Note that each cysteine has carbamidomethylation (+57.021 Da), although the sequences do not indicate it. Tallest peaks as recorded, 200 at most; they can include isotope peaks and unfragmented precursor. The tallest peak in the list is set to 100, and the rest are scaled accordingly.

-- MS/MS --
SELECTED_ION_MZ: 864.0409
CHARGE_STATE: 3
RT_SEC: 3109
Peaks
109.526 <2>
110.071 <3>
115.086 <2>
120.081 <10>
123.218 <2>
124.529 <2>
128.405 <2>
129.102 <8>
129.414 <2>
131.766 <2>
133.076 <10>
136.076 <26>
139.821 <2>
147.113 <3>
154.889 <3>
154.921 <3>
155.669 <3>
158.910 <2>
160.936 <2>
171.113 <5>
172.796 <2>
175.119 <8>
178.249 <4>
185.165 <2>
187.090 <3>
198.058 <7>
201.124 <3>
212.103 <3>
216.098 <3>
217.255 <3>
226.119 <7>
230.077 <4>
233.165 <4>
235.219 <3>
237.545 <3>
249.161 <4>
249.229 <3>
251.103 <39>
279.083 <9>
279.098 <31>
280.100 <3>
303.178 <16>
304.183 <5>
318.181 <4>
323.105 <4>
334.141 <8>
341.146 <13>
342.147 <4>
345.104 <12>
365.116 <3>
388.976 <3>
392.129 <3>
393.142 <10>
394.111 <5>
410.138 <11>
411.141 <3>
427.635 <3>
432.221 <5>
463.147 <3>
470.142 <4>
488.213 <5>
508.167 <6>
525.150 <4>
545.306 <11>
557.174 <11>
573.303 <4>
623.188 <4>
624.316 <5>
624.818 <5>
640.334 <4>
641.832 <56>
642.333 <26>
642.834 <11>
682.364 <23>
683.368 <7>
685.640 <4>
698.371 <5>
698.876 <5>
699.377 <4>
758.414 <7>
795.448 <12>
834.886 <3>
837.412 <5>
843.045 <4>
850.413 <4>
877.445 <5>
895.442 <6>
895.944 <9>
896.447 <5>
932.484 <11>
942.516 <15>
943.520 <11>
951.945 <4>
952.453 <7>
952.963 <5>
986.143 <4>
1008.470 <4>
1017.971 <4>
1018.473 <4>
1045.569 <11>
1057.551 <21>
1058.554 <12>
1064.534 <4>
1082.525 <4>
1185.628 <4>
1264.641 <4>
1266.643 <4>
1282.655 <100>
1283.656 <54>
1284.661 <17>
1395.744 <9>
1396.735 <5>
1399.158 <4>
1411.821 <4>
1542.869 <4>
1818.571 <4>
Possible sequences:
1. DYMM[Oxidation]MDNDYLPQDFLHLEQR: 0.90
2. DYMMM[Oxidation]DNDYLPQDFLHLEQR: 0.10
Positional isomers that this scan does not fully resolve.
Precursor error: +1.3 ppm | Share of listed intensity explained: 71% | Neutral mass: 2589.101 Da | Stretches of unproven order: D1-Y2, D6-N7, D8-Y9, P11-Q12
Matched peaks for the leading candidate: 110.071 imm. H; 120.081 imm. F; 136.076 imm. Y; 175.119 y1; 226.119 internal PQ; 230.077 internal DN; 251.103 a2; 279.083 internal MM[Oxidation]; 279.098 b2; 280.100 b2+i; 303.178 y2; 304.183 y2+i; 341.146 internal PQD; 342.147 internal PQD+i; 345.104 internal DND; 392.129 b3-H2O; 393.142 internal NDY; 394.111 internal M[Oxidation]MD; 410.138 b3; 411.141 b3+i; 432.221 y3; 488.213 internal PQDF; 508.167 internal DNDY; 525.150 internal MM[Oxidation]MD; 545.306 y4; 557.174 b4; 641.832 y10^2; 642.333 y10^2+i; 642.834 y10^2+2i; 682.364 y5; 683.368 y5+i; 698.371 y11^2; 698.876 y11^2+i; 699.377 y11^2+2i; 795.448 y6; 837.412 y13^2; 942.516 y7; 943.520 y7+i; 951.945 y15^2; 952.453 y15^2+i; 952.963 y15^2+2i; 1008.470 y16-H2O^2; 1057.551 y8; 1058.554 y8+i; 1264.641 y10-H2O; 1282.655 y10; 1283.656 y10+i; 1284.661 y10+2i; 1395.744 y11

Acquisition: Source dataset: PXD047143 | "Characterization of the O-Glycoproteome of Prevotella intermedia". In terms of species, the sample is from Prevotella intermedia ATCC 25611 = DSM 20706. Peptides were produced with trypsin as the protease. For these measurements the instrument was Orbitrap Fusion Lumos.